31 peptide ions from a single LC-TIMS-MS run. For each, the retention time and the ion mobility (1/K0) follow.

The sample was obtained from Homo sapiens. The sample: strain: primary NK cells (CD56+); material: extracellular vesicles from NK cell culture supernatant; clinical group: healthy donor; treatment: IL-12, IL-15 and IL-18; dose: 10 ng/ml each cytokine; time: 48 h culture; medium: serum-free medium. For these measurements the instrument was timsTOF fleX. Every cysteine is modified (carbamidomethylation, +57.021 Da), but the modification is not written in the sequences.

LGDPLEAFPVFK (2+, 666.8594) RT 49.2 min; 1/K0 = 0.971
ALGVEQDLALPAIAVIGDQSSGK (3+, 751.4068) RT 52.0 min; 1/K0 = 1.042
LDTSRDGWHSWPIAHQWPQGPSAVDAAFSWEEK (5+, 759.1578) RT 46.3 min; 1/K0 = 1.022
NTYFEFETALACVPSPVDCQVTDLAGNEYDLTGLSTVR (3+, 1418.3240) RT 58.9 min; 1/K0 = 1.199
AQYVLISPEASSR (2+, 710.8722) RT 24.1 min; 1/K0 = 0.979
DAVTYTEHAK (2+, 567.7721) RT 8.3 min; 1/K0 = 0.877
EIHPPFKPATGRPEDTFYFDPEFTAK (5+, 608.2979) RT 34.2 min; 1/K0 = 0.920
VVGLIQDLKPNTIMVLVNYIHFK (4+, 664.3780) RT 57.8 min; 1/K0 = 0.954
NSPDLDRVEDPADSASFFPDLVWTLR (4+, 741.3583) RT 56.9 min; 1/K0 = 0.965
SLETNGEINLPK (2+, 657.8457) RT 23.3 min; 1/K0 = 0.931
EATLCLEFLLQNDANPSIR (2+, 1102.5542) RT 51.1 min; 1/K0 = 1.237
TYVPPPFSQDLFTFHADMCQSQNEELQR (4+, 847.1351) RT 47.7 min; 1/K0 = 1.023
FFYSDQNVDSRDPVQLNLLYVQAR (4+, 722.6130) RT 45.0 min; 1/K0 = 0.992
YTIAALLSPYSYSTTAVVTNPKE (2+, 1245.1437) RT 50.6 min; 1/K0 = 1.266
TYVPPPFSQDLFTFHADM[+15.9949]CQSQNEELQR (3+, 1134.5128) RT 44.2 min; 1/K0 = 1.130
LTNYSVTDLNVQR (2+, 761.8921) RT 24.5 min; 1/K0 = 1.010
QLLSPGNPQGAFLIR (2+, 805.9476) RT 36.9 min; 1/K0 = 1.053
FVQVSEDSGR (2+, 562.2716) RT 11.6 min; 1/K0 = 0.869
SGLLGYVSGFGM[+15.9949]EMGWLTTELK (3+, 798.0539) RT 61.8 min; 1/K0 = 1.024
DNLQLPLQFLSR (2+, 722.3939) RT 51.0 min; 1/K0 = 1.002
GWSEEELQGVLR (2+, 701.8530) RT 33.3 min; 1/K0 = 0.990
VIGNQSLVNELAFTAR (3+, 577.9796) RT 38.7 min; 1/K0 = 0.856
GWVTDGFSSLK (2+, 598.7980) RT 32.3 min; 1/K0 = 0.912
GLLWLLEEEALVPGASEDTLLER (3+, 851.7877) RT 61.7 min; 1/K0 = 1.116
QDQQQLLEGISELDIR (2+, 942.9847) RT 44.0 min; 1/K0 = 1.142
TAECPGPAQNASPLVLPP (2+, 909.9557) RT 37.0 min; 1/K0 = 1.100
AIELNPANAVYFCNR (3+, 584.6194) RT 34.8 min; 1/K0 = 0.864
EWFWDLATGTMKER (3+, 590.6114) RT 44.4 min; 1/K0 = 0.879
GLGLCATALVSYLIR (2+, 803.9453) RT 57.4 min; 1/K0 = 1.087
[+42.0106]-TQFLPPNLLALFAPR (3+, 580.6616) RT 65.6 min; 1/K0 = 0.877
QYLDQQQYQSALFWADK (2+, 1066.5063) RT 39.8 min; 1/K0 = 1.214